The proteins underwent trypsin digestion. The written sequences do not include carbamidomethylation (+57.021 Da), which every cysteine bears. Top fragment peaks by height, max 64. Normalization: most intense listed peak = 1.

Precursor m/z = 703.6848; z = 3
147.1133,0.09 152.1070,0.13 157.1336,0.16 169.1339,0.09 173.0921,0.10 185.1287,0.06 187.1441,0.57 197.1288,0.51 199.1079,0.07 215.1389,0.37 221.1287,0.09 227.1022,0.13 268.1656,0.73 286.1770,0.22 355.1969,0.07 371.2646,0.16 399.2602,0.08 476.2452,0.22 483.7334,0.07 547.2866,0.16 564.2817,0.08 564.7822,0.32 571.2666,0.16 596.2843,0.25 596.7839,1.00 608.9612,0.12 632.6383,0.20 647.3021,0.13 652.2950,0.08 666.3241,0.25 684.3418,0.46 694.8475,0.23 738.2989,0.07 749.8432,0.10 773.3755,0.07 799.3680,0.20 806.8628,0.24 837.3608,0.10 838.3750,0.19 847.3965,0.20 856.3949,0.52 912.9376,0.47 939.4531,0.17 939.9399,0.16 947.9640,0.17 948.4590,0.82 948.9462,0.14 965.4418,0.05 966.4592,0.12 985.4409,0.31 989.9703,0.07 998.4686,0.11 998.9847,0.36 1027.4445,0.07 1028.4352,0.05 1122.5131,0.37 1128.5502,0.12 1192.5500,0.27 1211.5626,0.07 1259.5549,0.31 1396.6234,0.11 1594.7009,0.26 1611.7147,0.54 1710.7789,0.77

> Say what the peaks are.
y1 +K 147.1133, y5 476.2452, y6 +A 547.2866, y7 +H 684.3418, y8 +D 799.3680, y9 +W 985.4409, y10 +H 1122.5131, y11 +H 1259.5549, y12 +H 1396.6234, y14 +NT 1611.7147, y15 +V 1710.7789, y17^2+ +AI 947.9640, y18^2+ +T 998.4686, b2 +LT 215.1389, b3 +A 286.1770, b4 +I 399.2602, y3-NH3^2+ 173.0921, y7-H2O 666.3241, y14-NH3 1594.7009, y15-NH3^2+ 847.3965, y17-NH3^2+ 939.4531, y18-NH3^2+ 989.9703, b2-H2O 197.1288, b3-H2O 268.1656, b13-NH3^2+ 773.3755, a2 187.1441, a4 371.2646, int. AI-CO 157.1336, int. AI 185.1287

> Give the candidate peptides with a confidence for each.
LTAIVNTHHHWDHAGGNTK
Probability: 0.99

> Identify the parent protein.
hydroxyacylglutathione hydrolase (SMACR_02597, A0A8S9A722), residues 79 to 97.

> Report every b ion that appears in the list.
b2, b3 and b4.

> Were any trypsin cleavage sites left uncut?
Missed sites: 0.